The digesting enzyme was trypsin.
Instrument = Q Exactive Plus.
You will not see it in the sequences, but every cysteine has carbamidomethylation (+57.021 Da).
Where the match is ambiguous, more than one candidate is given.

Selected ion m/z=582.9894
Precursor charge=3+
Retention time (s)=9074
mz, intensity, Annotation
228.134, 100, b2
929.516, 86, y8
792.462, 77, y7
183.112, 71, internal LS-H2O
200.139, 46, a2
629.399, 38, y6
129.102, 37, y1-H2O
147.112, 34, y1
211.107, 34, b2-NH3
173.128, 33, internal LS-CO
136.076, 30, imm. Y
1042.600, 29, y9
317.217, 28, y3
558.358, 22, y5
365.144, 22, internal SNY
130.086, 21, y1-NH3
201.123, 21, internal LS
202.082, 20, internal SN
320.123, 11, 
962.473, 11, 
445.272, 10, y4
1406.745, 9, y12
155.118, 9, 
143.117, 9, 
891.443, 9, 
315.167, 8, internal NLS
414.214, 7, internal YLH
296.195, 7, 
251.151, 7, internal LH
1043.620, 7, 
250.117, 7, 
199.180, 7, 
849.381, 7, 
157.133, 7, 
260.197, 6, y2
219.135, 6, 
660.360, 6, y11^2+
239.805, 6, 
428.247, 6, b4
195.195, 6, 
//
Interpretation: LNLSNYLHYAIQGLK
Certainty: 99%
Alternative assignments: nothing close
Chemical formula: C81H127N21O22; Share of listed intensity explained: 88%; Bond coverage: 12 of 14; Protein: E1 ubiquitin-activating enzyme (PBANKA_1440700, A0A509AV22); Organism: Plasmodium berghei; Measured neutral mass: 1745.946 Da; Residues whose order the peaks leave open: L1-N2, N5-Y6